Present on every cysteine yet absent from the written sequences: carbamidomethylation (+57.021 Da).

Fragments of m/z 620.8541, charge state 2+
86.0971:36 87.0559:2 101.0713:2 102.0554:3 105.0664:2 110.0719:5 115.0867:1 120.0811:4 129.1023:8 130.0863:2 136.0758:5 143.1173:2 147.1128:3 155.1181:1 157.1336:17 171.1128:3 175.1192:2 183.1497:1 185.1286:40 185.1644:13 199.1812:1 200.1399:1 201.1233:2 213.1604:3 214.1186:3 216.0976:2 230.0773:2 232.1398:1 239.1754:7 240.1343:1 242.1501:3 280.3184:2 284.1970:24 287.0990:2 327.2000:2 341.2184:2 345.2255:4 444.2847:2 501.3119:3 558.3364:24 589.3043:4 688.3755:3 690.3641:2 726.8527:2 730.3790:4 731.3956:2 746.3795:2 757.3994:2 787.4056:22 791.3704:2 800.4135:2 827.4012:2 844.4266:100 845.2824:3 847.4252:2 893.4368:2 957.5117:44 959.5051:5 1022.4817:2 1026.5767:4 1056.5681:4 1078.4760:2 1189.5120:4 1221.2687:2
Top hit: none found
Precursor neutral mass: 1239.694 Da

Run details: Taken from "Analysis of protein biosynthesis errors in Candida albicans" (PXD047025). Organism(s): Candida albicans. Conditions of this sample: strain: T0; genotype: wild type; material: cells; medium: YPD; time: exponential phase (OD 1.0-1.5). Enzyme: trypsin. These spectra were measured on Q Exactive.